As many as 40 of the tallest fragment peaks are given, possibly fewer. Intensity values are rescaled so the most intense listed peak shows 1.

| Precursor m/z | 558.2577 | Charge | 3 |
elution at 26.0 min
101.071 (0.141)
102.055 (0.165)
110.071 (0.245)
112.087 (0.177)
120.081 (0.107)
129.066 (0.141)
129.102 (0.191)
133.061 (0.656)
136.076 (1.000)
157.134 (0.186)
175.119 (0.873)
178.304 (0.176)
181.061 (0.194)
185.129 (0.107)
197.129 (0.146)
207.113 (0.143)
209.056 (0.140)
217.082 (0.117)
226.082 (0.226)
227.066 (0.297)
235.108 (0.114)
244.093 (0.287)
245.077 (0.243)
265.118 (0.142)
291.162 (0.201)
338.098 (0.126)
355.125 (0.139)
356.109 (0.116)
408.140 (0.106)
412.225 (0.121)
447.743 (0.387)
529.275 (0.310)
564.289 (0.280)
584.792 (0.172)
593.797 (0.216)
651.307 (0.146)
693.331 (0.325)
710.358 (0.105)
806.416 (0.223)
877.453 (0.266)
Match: DQQDEYALESYRR (confidence 99%)
Modified residues: none; Molecular formula: C70H105N21O27; Precursor mass error: +1.4 ppm; Measured neutral mass: 1671.751 Da; Order taken from the database: D1-Q2, S10-R12
Fragment matches:
Imm-Q: 101.071
Imm-E: 102.055
Imm-R-NH3: 112.087
Imm-Y: 136.076
AL-CO internal: 157.134
y1: 175.119
AL internal: 185.129
YA-CO internal: 207.113
ES internal: 217.082
b2-H2O: 226.082
b2-NH3: 227.066
YA internal: 235.108
b2: 244.093
DE internal: 245.077
y4²⁺: 291.162
b3-NH3: 355.125
DEY internal: 408.140
y6²⁺: 412.225
y7²⁺: 447.743
y8²⁺: 529.275
y4-NH3: 564.289
y9-H2O²⁺: 584.792
y9²⁺: 593.797
y10²⁺: 651.307
y5-NH3: 693.331
y5: 710.358
y6-NH3: 806.416
y7-NH3: 877.453

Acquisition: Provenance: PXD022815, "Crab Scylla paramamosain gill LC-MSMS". Sample: Scylla paramamosain. Proteins were cut into peptides with trypsin. Precursors were fragmented using HCD; instrument: Orbitrap Fusion Lumos.